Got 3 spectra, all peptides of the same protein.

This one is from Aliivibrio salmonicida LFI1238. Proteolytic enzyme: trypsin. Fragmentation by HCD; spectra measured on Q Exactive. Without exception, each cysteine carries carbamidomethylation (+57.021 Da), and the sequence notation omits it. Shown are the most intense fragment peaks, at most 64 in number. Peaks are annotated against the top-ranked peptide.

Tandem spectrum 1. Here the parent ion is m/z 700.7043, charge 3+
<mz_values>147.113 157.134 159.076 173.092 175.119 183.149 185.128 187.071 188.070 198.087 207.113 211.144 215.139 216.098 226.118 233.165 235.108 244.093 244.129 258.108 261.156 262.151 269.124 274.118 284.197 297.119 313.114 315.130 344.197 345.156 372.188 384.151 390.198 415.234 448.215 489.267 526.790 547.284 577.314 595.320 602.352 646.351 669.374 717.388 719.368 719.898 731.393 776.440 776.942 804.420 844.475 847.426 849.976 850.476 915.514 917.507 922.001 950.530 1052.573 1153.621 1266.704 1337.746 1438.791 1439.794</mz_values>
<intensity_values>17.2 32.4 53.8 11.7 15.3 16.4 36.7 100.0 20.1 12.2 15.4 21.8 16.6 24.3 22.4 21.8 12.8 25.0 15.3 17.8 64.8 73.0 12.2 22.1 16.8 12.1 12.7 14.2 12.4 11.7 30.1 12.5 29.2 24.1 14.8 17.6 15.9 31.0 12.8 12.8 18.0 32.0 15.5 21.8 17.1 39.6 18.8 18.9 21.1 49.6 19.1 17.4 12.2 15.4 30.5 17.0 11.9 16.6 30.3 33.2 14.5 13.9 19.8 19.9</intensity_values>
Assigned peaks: y1 147.11, y2 261.16, y3 390.20, y4 489.27, y5 602.35, y6 731.39, y7 844.48, y8 915.51, y9 1052.57, y9++ 526.79, y10 1153.62, y10++ 577.31, y11 1266.70, y12 1337.75, y12++ 669.37, y13 1438.79, y13++ 719.90, y14++ 776.44, y15++ 849.98, y17++ 922.00, b2 187.07, b3 258.11, b4 315.13, y2-NH3 244.13, y3-H2O 372.19, b4-H2O 297.12, b5-H2O 384.15, a2 159.08, int(AL-CO) 157.13, int(TA) 173.09, int(AL) 185.13, int(AGS-H2O) 198.09, int(SF-CO) 207.11, int(IT) 215.14, int(AGS) 216.10, int(SF) 235.11, int(EN) 244.09, y14++ M+1 776.94, y15++ M+1 850.48, y13 M+1 1439.79
Possible identities:
#1 ADAGSFITALTHAIELVENK: almost certain, 99%

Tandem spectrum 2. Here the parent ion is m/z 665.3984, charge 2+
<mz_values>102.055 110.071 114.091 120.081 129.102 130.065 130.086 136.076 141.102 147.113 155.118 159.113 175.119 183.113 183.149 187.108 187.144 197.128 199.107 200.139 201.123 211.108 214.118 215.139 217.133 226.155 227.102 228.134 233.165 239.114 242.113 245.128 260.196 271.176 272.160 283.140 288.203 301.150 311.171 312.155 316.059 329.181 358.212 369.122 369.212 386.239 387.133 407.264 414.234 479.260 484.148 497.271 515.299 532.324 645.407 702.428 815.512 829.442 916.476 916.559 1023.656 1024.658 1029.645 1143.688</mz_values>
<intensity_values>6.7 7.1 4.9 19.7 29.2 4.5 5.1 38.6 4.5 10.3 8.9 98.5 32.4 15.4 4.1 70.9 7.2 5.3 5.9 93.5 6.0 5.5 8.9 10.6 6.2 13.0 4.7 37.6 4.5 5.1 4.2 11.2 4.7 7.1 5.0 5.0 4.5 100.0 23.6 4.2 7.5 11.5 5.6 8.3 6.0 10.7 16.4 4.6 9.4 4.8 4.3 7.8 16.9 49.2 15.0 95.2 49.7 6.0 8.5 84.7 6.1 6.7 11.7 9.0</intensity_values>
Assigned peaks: y1 175.12, y2 288.20, y4 532.32, y5 645.41, y6 702.43, y7 815.51, y8 916.56, y9 1029.65, y10 1143.69, b2 187.11, b3 301.15, b4 414.23, y2-NH3 271.18, y4-NH3 515.30, b3-H2O 283.14, b5-H2O 497.27, a2 159.11, a4 386.24, int(IT-CO) 187.14, int(IT-H2O) 197.13, int(NI-CO) 200.14, int(VN) 214.12, int(IT) 215.14, int(PF-CO) 217.13, int(NI) 228.13, int(PF) 245.13, int(TLG) 272.16, int(NIT-H2O) 311.17, int(NIT) 329.18, int(LPF) 358.21, Imm-F 120.08
Possible identities:
#1 SVNITLGLPFIR: almost certain, 99%

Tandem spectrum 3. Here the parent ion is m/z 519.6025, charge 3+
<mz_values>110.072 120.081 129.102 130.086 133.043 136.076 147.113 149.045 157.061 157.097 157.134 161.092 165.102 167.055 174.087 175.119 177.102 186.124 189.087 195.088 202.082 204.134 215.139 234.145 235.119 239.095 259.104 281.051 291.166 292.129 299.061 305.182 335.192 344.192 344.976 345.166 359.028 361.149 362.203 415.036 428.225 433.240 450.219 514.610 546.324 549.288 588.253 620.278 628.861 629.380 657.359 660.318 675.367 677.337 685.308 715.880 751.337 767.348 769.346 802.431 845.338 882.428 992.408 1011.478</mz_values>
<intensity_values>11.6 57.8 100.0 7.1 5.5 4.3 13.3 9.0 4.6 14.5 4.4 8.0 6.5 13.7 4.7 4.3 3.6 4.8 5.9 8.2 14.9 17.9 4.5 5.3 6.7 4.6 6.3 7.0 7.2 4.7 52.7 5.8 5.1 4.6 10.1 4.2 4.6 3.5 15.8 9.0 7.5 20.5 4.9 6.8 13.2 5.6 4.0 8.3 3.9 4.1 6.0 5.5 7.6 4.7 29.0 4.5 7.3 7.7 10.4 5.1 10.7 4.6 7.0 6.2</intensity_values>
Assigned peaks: y1 147.11, y2 204.13, y3 305.18, y4 362.20, y5 433.24, y6 546.32, y7 675.37, b2 189.09, b8 769.35, b9 882.43, b10 1011.48, b14++ 677.34, y1-H2O 129.10, y1-NH3 130.09, y2-H2O 186.12, y4-H2O 344.19, y7-H2O 657.36, b8-H2O 751.34, a2 161.09, Imm-H 110.07
Possible identities:
#1 TSVDHGTALELAGTGK: almost certain, 99%
Likely also present: GVNSGFFCPCHGSK (3+), giving b2 157.10, y2 234.15, y3 291.17, y4 428.23, y5 588.25, y6 685.31, y7 845.34, y8 992.41

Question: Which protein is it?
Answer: 4-hydroxythreonine-4-phosphate dehydrogenase (pdxA, B6EL49).

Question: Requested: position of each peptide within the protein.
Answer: SVNITLGLPFIR (282-293), TSVDHGTALELAGTGK (294-309), ADAGSFITALTHAIELVENK (310-329).

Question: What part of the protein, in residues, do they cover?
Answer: They cover 48 of 329 residues (15%).